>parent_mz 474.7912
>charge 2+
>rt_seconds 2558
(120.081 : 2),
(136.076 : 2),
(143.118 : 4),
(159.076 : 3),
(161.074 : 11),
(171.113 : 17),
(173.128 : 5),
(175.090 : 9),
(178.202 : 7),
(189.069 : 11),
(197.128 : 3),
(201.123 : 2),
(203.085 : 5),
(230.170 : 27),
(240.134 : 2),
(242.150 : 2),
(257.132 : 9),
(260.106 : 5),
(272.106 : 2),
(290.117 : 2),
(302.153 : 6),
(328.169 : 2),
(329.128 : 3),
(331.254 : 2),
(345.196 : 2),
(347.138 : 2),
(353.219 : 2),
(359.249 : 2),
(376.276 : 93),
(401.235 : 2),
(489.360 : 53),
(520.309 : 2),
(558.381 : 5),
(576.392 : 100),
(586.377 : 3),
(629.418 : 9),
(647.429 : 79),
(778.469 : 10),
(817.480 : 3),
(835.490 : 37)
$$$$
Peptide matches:
* IGMASLK[TMT6plex] - confident, 98%
PTMs: a TMT 6/10/11-plex tag on K7; Formula: C39[13C]4H78N9[15N]O11S; Calculated monoisotopic mass: 947.5677 Da; Matched intensity: 92%; Bond coverage: 6 of 6; Precursor neutral mass: 947.568 Da; Residues the ladder does not order: none
Peak labels:
mz,ion
376.276,y1
489.360,y2
576.392,y3
647.429,y4
778.469,y5
835.490,y6
171.113,b2
302.153,b3
359.249,y1-17
558.381,y3-18
629.418,y4-18
817.480,y6-18
143.118,a2
159.076,internal AS
161.074,internal GM-28
173.128,internal SL-28
175.090,internal MA-28
189.069,internal GM
201.123,internal SL
203.085,internal MA
260.106,internal GMA
272.106,internal MAS-18
290.117,internal MAS
347.138,internal GMAS
230.170,whole tag

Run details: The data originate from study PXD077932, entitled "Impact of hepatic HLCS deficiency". This sample is of Mus musculus origin. Proteolysis: trypsin. Acquired on Orbitrap Fusion Lumos with HCD.